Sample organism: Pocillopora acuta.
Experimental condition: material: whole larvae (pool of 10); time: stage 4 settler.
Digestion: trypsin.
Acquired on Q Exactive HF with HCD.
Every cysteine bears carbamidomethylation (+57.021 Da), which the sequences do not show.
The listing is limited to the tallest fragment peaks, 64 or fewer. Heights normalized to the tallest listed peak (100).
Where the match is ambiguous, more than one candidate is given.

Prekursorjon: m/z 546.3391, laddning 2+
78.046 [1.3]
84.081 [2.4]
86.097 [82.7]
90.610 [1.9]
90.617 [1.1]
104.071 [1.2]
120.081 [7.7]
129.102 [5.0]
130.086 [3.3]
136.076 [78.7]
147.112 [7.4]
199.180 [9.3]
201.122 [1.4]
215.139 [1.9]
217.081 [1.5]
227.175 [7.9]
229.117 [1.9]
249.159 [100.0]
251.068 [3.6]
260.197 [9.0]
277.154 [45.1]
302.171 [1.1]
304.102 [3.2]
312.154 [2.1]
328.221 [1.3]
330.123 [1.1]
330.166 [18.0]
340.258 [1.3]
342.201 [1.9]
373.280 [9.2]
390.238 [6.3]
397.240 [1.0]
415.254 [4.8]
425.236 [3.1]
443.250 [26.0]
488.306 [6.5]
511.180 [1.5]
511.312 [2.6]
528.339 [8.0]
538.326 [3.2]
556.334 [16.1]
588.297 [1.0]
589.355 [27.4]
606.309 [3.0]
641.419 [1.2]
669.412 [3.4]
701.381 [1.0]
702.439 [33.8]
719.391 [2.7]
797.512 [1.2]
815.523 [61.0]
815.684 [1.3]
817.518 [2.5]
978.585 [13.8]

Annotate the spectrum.
84.081 [imm. K-NH3]; 86.097 [imm. L/I]; 129.102 [y(1)-H2O]; 130.086 [y(1)-NH3]; 136.076 [imm. Y]; 147.112 [y(1)]; 199.180 [internal LI-CO]; 201.122 [internal DL-CO]; 215.139 [internal IT]; 217.081 [internal TD]; 227.175 [internal LI]; 229.117 [internal DL]; 249.159 [a(2)]; 260.197 [y(2)]; 277.154 [b(2)]; 312.154 [internal ITD-H2O]; 328.221 [internal LIT]; 330.166 [internal ITD]; 342.201 [internal DLL]; 373.280 [y(3)]; 390.238 [b(3)]; 443.250 [internal LITD]; 488.306 [y(4)]; 589.355 [y(5)]; 701.381 [b(6)-H2O]; 702.439 [y(6)]; 719.391 [b(6)]; 797.512 [y(7)-H2O]; 815.523 [y(7)]; 978.585 [y(8)]

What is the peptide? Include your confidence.
- LYLITDLLK: 99%

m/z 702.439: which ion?
It is y(6) at m/z 702.439: the last 6 residues (ITDLLK), charge 1+.

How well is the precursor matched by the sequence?
The mass error is -0.1 ppm, as the calculated m/z is 546.3392.